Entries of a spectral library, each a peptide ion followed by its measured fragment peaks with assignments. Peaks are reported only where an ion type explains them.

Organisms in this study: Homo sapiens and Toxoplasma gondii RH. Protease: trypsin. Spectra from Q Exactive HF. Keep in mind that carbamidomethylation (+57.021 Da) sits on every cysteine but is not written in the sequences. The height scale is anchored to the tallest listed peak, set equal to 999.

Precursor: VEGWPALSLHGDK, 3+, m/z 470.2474
937.509 (999) <y9>
769.421 (753) <y7>
840.458 (700) <y8>
656.335 (379) <y6>
456.221 (237) <y4>
569.303 (123) <y5>
201.124 (118) <a2>
619.353 (105) <PALSLH internal>
159.092 (99) <W immonium>
251.150 (89) <LH internal>
919.504 (80) <y9-18>
229.119 (74) <b2>
129.103 (62) <y1-18>
147.113 (53) <y1>
286.140 (47) <b3>
169.098 (45) <PA internal>
319.162 (42) <y3>
110.072 (37) <H immonium>
438.208 (34) <y4-18>
141.102 (34) <PA-28 internal>
130.087 (32) <y1-17>
Assignment confidence: 0.99

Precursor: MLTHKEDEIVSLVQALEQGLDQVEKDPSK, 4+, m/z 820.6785
828.926 (999) <y15(2+)>
884.446 (834) <y16-17(2+)>
1215.611 (758) <y11>
1472.717 (748) <y13>
690.344 (676) <b12-17(2+)>
1326.655 (669) <y12-17>
1097.536 (597) <b9>
942.483 (476) <y17(2+)>
892.947 (394) <y16(2+)>
1042.554 (380) <y19(2+)>
331.198 (371) <y3>
793.404 (357) <y14(2+)>
855.406 (281) <b7>
1045.514 (217) <y9>
703.361 (199) <y6>
1028.501 (198) <y9-17>
642.321 (183) <b11(2+)>
549.272 (158) <b9(2+)>
633.318 (141) <b11-18(2+)>
672.338 (117) <y12(2+)>
689.857 (106) <b12-18(2+)>
492.731 (104) <b8(2+)>
574.318 (86) <y5>
446.224 (81) <y4>
599.306 (76) <y11-18(2+)>
Assignment confidence: 0.99

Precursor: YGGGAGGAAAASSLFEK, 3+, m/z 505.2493
781.409 (999) <y7>
710.380 (870) <y6>
852.446 (615) <y8>
573.243 (536) <b8-18>
136.076 (448) <Y immonium>
423.224 (362) <y3>
623.343 (317) <y5>
120.081 (284) <F immonium>
502.207 (245) <b7-18>
591.254 (236) <b8>
763.406 (188) <y7-18>
644.278 (167) <b9-18>
662.286 (159) <b9>
129.103 (155) <y1-18>
536.311 (147) <y4>
147.113 (139) <y1>
277.119 (127) <FE internal>
520.219 (125) <b7>
492.225 (119) <a7>
258.146 (109) <y2-18>
276.157 (108) <y2>
249.124 (80) <FE-28 internal>
130.087 (72) <y1-17>
201.124 (69) <SL internal>
Assignment confidence: 0.99